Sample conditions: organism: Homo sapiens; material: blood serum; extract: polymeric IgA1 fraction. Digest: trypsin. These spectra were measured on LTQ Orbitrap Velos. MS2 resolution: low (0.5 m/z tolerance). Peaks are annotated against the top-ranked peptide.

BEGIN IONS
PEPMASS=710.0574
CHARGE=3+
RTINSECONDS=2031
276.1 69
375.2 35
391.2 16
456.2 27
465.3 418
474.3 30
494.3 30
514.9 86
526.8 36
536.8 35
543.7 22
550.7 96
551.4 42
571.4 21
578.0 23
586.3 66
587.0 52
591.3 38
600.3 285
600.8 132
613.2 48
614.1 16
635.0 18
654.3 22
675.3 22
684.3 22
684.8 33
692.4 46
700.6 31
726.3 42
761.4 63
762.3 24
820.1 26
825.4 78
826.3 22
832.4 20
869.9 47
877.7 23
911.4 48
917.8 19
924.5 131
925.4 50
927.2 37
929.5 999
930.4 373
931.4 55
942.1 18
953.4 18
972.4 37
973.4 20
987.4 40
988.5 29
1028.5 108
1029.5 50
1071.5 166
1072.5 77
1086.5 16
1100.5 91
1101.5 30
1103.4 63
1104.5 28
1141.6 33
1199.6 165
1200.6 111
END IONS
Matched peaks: [(276.1, "y2"), (391.2, "y3"), (761.4, "y7"), (832.4, "y8"), (929.5, "y9"), (465.3, "y9^2+"), (1028.5, "y10"), (514.9, "y10^2+"), (1141.6, "y11"), (571.4, "y11^2+"), (375.2, "b3"), (987.4, "b9"), (494.3, "b9^2+"), (1100.5, "b10"), (550.7, "b10^2+"), (1199.6, "b11"), (600.3, "b11^2+"), (684.3, "b13^2+"), (927.2, "b18^2+"), (586.3, "y5-NH3"), (911.4, "y9-H2O"), (762.3, "y7 iso1"), (930.4, "y9 iso1"), (988.5, "b9 iso1"), (1029.5, "y10 iso1"), (1101.5, "b10 iso1"), (1200.6, "b11 iso1")]
Best candidate: VFKPGTEEVIVPAGTLVDEK
ID confidence: 90%
Close rivals: -
Modified residues: none; Elemental formula: C97H158N22O31; Calculated monoisotopic mass: 2127.1463 Da; Explained intensity: 68%; Cleavages seen: 8 of 19; Observed mass: 2127.150 Da; Cleavage: one end was not made by the enzyme; Stretches of unproven order: V1-K3, P4-V9, G14-V17, E19-K20